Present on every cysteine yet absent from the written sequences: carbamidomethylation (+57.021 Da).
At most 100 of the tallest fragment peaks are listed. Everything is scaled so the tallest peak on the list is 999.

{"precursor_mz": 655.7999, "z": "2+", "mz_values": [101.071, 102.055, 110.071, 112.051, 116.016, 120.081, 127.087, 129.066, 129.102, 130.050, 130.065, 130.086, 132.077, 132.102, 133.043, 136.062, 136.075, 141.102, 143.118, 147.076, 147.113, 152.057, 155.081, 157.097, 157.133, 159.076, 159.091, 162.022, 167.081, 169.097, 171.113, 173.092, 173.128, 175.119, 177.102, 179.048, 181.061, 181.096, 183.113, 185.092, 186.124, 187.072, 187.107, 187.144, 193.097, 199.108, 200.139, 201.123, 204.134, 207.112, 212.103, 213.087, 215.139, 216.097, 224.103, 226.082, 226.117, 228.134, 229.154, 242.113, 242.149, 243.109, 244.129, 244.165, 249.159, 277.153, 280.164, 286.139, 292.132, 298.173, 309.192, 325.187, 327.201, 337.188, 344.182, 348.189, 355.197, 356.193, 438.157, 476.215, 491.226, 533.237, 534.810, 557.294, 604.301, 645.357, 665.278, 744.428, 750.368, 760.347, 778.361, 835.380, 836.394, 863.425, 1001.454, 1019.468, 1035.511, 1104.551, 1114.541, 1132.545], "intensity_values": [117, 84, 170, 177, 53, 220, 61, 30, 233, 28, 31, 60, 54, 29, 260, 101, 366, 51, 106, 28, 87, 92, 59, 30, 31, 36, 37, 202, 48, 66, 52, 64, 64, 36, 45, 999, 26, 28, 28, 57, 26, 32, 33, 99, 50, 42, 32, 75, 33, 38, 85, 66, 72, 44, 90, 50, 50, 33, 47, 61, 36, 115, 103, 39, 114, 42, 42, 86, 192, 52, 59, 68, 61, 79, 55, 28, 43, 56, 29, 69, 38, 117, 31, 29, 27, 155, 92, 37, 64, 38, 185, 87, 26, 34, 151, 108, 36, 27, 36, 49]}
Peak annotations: 179.048 y1 +C; 292.132 y2 +I; 476.215 y4 +PS; 533.237 y5 +G; 244.129 b2 +KD; 665.278 b5 +YEE; 778.361 b6 +I; 835.380 b7 +G; 1019.468 b9 +PS; 1132.545 b10 +I; 226.117 b2-H2O; 760.347 b6-H2O; 1001.454 b9-H2O; 1114.541 b10-H2O; 750.368 a6; 1104.551 a10; 224.103 int. GPS-H2O; 242.113 int. GPS; 280.164 int. PSI-H2O; 298.173 int. PSI; 355.197 int. IGPS; 102.055 imm(E); 133.043 imm(C(cam)); 136.075 imm(Y)
Peptide: KDYEEIGPSIC - very strong
Modified residues: only the fixed ones | Chemical formula: C56H87N13O21S | Calculated monoisotopic mass: 1309.5860 Da | Error: -0.6 ppm | Explained intensity: 41% | Bonds covered: 6 of 10 | Protein match: Actin-related protein 3 (Actr3, Q99JY9)

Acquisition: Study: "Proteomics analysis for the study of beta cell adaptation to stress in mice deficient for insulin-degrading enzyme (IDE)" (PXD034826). The sample was obtained from Mus musculus. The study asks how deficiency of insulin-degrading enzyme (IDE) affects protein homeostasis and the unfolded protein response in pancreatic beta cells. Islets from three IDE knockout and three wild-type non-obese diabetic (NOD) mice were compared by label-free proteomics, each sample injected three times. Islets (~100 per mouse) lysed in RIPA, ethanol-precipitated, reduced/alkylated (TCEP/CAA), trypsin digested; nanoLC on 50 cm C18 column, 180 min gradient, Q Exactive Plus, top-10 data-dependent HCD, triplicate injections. Recorded for this sample: strain: NOD; material: pancreatic islets. The digesting enzyme was trypsin. The peak lists were processed by MaxQuant, which moves fragments of known charge to their 1+ m/z.